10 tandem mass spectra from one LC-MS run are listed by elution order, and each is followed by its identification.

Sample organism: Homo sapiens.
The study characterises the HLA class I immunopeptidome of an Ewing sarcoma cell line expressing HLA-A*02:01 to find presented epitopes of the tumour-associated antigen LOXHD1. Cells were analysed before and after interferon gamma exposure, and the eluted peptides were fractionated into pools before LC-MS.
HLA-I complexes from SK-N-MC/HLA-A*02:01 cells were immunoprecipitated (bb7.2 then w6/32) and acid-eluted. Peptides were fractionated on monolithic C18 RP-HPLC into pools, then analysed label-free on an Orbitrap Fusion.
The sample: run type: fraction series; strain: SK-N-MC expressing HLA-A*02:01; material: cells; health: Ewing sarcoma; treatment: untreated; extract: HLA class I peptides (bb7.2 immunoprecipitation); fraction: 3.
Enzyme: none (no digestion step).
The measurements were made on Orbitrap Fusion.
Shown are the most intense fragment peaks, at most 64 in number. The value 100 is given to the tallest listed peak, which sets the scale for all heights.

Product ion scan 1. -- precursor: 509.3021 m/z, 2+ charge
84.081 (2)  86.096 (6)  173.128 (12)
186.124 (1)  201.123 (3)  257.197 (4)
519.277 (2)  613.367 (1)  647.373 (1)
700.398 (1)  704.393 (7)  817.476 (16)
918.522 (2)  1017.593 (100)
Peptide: SIIGKKGESV, highly likely
Calculated mass: 1016.5866 Da
Intensity explained: 94%
Interpreted peaks: 519.277 [y5] | 647.373 [y6] | 704.393 [y7] | 817.476 [y8] | 201.123 [b2] | 173.128 [a2] | 1017.593 [precursor] | 84.081 [imm. K-NH3] | 86.096 [imm. L/I]

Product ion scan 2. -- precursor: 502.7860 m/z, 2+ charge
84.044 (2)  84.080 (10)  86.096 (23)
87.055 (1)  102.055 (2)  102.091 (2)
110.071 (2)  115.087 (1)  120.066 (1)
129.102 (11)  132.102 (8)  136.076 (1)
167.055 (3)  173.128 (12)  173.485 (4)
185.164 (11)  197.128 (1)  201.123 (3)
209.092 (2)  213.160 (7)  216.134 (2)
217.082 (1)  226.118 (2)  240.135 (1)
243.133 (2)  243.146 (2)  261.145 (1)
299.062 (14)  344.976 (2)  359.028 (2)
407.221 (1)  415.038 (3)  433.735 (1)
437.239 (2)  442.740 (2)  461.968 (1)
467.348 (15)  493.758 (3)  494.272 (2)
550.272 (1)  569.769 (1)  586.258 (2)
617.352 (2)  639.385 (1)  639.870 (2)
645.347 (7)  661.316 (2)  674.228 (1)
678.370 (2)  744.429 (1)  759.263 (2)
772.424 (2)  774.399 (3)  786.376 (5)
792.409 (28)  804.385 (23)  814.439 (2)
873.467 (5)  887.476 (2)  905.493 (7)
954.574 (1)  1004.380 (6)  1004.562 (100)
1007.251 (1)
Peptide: VLNKTTSEL, almost certain
Calculated mass: 1003.5550 Da
Intensity explained: 58%
Protein's organism: Homo sapiens
Interpreted peaks: 132.102 [y1] | 261.145 [y2] | 550.272 [y5] | 678.370 [y6] | 792.409 [y7] | 905.493 [y8] | 213.160 [b2] | 744.429 [b7] | 873.467 [b8] | 437.239 [b8^2] | 243.133 [y2-H2O] | 774.399 [y7-H2O] | 887.476 [y8-H2O] | 639.385 [b6-H2O] | 185.164 [a2] | 494.272 [precursor-NH3^2] | 1004.562 [precursor] | 84.044 [imm. E-H2O] | 84.080 [imm. K-NH3] | 86.096 [imm. L/I] | 87.055 [imm. N] | 102.055 [imm. E]

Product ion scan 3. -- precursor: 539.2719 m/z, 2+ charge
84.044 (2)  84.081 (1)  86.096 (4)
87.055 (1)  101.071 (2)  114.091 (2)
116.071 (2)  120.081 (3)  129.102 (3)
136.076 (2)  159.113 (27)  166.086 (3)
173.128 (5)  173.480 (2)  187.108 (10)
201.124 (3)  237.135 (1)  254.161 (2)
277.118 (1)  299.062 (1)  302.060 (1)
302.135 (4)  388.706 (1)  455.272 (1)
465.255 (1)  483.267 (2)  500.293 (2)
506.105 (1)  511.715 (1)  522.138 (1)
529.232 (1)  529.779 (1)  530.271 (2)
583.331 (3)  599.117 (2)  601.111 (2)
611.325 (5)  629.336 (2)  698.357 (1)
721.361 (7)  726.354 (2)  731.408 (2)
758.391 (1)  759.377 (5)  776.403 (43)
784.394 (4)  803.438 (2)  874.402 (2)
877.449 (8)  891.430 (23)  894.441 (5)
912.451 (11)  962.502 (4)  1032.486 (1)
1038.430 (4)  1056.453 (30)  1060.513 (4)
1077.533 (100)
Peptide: SVDPRQTQF, almost certain
Calculated mass: 1076.5251 Da
Intensity explained: 68%
Protein's organism: Homo sapiens
Interpreted peaks: 166.086 [y1] | 776.403 [y6] | 388.706 [y6^2] | 891.430 [y7] | 187.108 [b2] | 302.135 [b3] | 784.394 [b7] | 912.451 [b8] | 277.118 [y2-NH3] | 758.391 [y6-H2O] | 759.377 [y6-NH3] | 874.402 [y7-NH3] | 894.441 [b8-H2O] | 159.113 [a2] | 1077.533 [precursor] | 483.267 [int(PRQT)] | 611.325 [int(PRQTQ)] | 84.044 [imm. Q-NH3] | 101.071 [imm. Q] | 120.081 [imm. F]

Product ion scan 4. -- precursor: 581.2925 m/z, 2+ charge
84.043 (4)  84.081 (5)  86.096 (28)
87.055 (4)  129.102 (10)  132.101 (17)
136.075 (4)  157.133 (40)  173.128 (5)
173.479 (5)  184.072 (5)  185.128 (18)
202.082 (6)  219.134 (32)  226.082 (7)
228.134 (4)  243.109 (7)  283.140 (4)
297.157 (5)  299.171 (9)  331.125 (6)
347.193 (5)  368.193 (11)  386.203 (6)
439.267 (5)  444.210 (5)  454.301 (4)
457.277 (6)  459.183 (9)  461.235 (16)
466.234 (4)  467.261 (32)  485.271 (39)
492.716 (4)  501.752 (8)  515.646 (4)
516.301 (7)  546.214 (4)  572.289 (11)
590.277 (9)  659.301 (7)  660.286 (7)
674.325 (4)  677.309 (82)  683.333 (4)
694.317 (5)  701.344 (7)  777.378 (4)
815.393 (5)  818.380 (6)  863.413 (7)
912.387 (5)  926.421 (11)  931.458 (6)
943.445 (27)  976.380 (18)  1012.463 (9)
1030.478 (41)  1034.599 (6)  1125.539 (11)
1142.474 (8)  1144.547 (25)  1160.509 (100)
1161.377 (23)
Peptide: ALNSVSENQSL, almost certain
Calculated mass: 1160.5673 Da
Intensity explained: 64%
Protein's organism: Homo sapiens
Interpreted peaks: 132.101 [y1] | 219.134 [y2] | 347.193 [y3] | 461.235 [y4] | 590.277 [y5] | 677.309 [y6] | 863.413 [y8] | 185.128 [b2] | 299.171 [b3] | 386.203 [b4] | 485.271 [b5] | 701.344 [b7] | 815.393 [b8] | 943.445 [b9] | 1030.478 [b10] | 444.210 [y4-NH3] | 659.301 [y6-H2O] | 660.286 [y6-NH3] | 368.193 [b4-H2O] | 467.261 [b5-H2O] | 683.333 [b7-H2O] | 926.421 [b9-NH3] | 1012.463 [b10-H2O] | 157.133 [a2] | 457.277 [a5] | 572.289 [precursor-H2O^2] | 184.072 [int(NS-H2O)] | 202.082 [int(NS)] | 228.134 [int(LN)] | 243.109 [int(NQ)] | 331.125 [int(SEN)] | 459.183 [int(SENQ)] | 84.043 [imm. E-H2O] | 86.096 [imm. L/I] | 87.055 [imm. N]

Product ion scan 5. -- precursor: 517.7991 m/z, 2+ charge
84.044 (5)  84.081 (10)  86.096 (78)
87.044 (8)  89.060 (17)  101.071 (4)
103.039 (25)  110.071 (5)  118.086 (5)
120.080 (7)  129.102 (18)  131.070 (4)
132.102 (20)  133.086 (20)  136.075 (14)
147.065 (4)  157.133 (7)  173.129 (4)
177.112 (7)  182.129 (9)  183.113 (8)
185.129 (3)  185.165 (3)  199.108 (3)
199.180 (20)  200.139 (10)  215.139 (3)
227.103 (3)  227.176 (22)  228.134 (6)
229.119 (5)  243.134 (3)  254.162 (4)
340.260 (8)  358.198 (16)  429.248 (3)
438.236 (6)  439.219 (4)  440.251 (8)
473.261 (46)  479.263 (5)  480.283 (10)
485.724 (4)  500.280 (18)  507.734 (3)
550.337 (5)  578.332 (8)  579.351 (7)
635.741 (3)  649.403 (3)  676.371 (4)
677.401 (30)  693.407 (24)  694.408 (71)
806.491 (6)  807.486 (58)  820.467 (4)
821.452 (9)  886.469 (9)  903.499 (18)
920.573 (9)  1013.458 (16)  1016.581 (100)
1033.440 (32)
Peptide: VLEHVVPEL, highly likely
Calculated mass: 1033.5808 Da
Intensity explained: 25%
Protein's organism: Homo sapiens
Interpreted peaks: 132.102 [y1] | 358.198 [y3] | 693.407 [y6] | 479.263 [b4] | 578.332 [b5] | 677.401 [b6] | 903.499 [b8] | 243.134 [y2-H2O] | 185.165 [a2] | 550.337 [a5] | 649.403 [a6] | 84.044 [imm. E-H2O] | 86.096 [imm. L/I] | 110.071 [imm. H]

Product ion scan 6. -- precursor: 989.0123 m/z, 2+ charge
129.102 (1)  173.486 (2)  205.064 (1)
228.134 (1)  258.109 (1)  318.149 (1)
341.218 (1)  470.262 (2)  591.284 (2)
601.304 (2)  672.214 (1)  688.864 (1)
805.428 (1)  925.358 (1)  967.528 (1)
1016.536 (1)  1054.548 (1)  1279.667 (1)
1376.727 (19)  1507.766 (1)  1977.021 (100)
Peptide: IVQEMPPQSPANIYYKV, highly likely
Calculated mass: 1976.0077 Da
Intensity explained: 90%
Interpreted peaks: 967.528 [y8] | 1279.667 [y11] | 1376.727 [y12] | 688.864 [y12^2] | 1507.766 [y13] | 341.218 [b3] | 470.262 [b4] | 601.304 [b5] | 1977.021 [precursor]

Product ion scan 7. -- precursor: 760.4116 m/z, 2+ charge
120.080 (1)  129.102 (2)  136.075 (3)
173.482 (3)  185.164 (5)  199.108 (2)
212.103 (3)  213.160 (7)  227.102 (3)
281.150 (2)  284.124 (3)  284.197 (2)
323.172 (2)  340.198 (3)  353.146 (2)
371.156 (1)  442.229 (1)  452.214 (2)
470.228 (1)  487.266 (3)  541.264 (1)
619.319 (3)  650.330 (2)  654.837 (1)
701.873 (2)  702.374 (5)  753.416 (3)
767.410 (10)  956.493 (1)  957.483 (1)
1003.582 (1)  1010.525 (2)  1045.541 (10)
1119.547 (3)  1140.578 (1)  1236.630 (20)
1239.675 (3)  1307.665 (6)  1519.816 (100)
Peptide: VLAPEGSVPNKFYV, highly likely
Calculated mass: 1518.8082 Da
Intensity explained: 79%
Protein's organism: Homo sapiens
Interpreted peaks: 281.150 [y2] | 767.410 [y6] | 1010.525 [y9] | 1236.630 [y11] | 1307.665 [y12] | 213.160 [b2] | 284.197 [b3] | 753.416 [b8] | 1239.675 [b12] | 701.873 [b13^2] | 185.164 [a2] | 1519.816 [precursor] | 284.124 [int(PEG)] | 340.198 [int(PNK)] | 371.156 [int(PEGS)] | 470.228 [int(PEGSV)] | 487.266 [int(PNKF)] | 650.330 [int(PNKFY)] | 120.080 [imm. F] | 136.075 [imm. Y]

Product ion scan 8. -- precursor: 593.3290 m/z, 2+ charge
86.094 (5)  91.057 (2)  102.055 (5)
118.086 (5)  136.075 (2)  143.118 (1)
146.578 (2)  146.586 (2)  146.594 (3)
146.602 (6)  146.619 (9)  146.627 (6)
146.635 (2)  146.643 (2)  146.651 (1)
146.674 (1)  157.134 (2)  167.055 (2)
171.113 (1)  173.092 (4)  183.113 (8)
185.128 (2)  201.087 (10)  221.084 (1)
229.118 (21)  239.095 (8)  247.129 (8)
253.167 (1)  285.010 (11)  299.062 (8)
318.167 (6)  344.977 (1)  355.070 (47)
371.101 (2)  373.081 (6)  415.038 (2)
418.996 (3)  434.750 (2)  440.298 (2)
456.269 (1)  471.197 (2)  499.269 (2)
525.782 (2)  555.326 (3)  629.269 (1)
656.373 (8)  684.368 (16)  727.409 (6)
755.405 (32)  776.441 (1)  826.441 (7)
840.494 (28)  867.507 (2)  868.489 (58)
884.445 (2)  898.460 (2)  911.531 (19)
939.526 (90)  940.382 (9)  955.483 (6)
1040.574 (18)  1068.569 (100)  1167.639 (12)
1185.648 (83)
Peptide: GLLRDEALAEV, almost certain
Calculated mass: 1184.6401 Da
Intensity explained: 74%
Interpreted peaks: 118.086 [y1] | 247.129 [y2] | 318.167 [y3] | 171.113 [b2] | 440.298 [b4] | 555.326 [b5] | 684.368 [b6] | 755.405 [b7] | 868.489 [b8] | 434.750 [b8^2] | 939.526 [b9] | 1068.569 [b10] | 229.118 [y2-H2O] | 884.445 [y8-H2O] | 499.269 [y9-H2O^2] | 525.782 [b10-H2O^2] | 143.118 [a2] | 656.373 [a6] | 727.409 [a7] | 840.494 [a8] | 911.531 [a9] | 1040.574 [a10] | 1185.648 [precursor] | 157.134 [int(AL-CO)] | 173.092 [int(EA-CO)] | 185.128 [int(AL)] | 201.087 [int(EA)] | 102.055 [imm. E]

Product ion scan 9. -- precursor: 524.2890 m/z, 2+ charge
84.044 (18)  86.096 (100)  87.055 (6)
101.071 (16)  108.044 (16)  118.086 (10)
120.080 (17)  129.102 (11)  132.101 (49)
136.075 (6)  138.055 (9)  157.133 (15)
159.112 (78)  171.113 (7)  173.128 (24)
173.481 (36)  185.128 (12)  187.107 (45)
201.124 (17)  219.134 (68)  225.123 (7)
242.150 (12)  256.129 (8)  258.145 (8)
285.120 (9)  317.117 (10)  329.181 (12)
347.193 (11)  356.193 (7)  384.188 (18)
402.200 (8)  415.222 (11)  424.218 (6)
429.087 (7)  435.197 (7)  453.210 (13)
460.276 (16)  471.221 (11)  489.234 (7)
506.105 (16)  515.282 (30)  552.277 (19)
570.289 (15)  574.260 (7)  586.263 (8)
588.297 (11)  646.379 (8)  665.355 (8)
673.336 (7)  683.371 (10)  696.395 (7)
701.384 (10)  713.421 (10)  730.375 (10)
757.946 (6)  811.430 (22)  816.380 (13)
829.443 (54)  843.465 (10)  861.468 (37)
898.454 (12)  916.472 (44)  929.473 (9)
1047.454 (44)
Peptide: SVAGSSVLQSL, almost certain
Calculated mass: 1046.5608 Da
Intensity explained: 65%
Protein's organism: Homo sapiens
Interpreted peaks: 132.101 [y1] | 219.134 [y2] | 347.193 [y3] | 460.276 [y4] | 646.379 [y6] | 861.468 [y9] | 187.107 [b2] | 258.145 [b3] | 402.200 [b5] | 489.234 [b6] | 588.297 [b7] | 701.384 [b8] | 829.443 [b9] | 916.472 [b10] | 201.124 [y2-H2O] | 329.181 [y3-H2O] | 843.465 [y9-H2O] | 384.188 [b5-H2O] | 471.221 [b6-H2O] | 570.289 [b7-H2O] | 683.371 [b8-H2O] | 811.430 [b9-H2O] | 898.454 [b10-H2O] | 159.112 [a2] | 515.282 [precursor-H2O^2] | 171.113 [int(VA)] | 242.150 [int(LQ)] | 84.044 [imm. Q-NH3] | 86.096 [imm. L/I] | 101.071 [imm. Q]

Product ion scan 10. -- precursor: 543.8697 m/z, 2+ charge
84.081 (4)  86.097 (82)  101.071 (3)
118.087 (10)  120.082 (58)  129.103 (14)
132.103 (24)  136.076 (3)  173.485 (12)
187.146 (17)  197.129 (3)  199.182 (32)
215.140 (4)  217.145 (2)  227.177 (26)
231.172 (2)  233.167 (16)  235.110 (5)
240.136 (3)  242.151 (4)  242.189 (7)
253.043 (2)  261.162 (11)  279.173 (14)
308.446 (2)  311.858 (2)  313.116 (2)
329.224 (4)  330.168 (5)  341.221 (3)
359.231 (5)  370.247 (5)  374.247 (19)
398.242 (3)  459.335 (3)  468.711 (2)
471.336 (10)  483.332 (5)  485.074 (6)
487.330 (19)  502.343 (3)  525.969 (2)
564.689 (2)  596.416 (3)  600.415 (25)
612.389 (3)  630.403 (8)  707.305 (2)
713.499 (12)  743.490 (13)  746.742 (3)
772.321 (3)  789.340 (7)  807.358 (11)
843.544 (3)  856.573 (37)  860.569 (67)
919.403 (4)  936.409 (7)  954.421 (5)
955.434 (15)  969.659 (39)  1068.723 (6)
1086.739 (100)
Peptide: LLFILKQLV, almost certain
Calculated mass: 1085.7213 Da
Intensity explained: 72%
Protein's organism: Homo sapiens
Interpreted peaks: 118.087 [y1] | 231.172 [y2] | 359.231 [y3] | 713.499 [y6] | 860.569 [y7] | 227.177 [b2] | 374.247 [b3] | 487.330 [b4] | 600.415 [b5] | 856.573 [b7] | 969.659 [b8] | 341.221 [y3-H2O] | 843.544 [y7-NH3] | 199.182 [a2] | 459.335 [a4] | 1086.739 [precursor] | 233.167 [int(LF-CO)] | 242.151 [int(QL)] | 242.189 [int(LK)] | 261.162 [int(LF)] | 370.247 [int(LKQ)] | 483.332 [int(ILKQ)] | 502.343 [int(FILK)] | 84.081 [imm. K-NH3] | 86.097 [imm. L/I] | 101.071 [imm. Q] | 120.082 [imm. F]